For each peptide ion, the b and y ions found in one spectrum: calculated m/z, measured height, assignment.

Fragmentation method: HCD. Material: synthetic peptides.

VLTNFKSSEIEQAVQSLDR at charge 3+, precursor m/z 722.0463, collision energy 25
175.12 190 y1
213.16 609 b2
290.15 190 y2
309.66 60 y5^2
314.21 240 b3
359.20 70 y6^2
403.23 130 y3
458.75 100 y8^2
490.26 500 y4
618.32 999 y5
624.83 90 b11^2
688.86 120 b12^2
717.39 839 y6
724.38 200 b13^2
788.43 699 y7
916.48 450 y8
976.49 699 y17^2
1006.52 170 b9
1033.03 110 y18^2
1045.53 240 y9
1119.60 110 b10
1158.61 70 y10
1248.65 80 b11
1461.72 70 y13

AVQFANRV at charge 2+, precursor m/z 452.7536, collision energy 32
118.09 30 y1
171.11 270 b2
274.19 60 y2
299.17 130 b3
303.67 10 y5^2
388.23 240 y3
459.27 669 y4
606.34 999 y5
734.39 909 y6

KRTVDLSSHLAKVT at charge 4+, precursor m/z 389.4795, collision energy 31
110.07 999 Imm-H
120.07 888 y1
219.13 153 y2
243.16 55 b4^2
266.18 42 y5^2
285.20 42 b2
300.68 208 b5^2
334.71 236 y6^2
342.19 55 b9^3
347.23 125 y3
357.22 69 b6^2
378.22 153 y7^2
403.56 55 b11^3
418.27 277 y4
421.74 319 y8^2
444.25 69 b8^2
476.27 166 y13^3
478.28 139 y9^2
479.28 111 b13^3
512.78 361 b9^2
531.35 194 y5
535.80 139 y10^2
569.32 194 b10^2
585.33 55 y11^2
600.35 194 b5
604.84 222 b11^2
668.41 28 y6
668.89 55 b12^2
713.43 42 b6
800.46 42 b7
842.47 83 y8
887.49 97 b8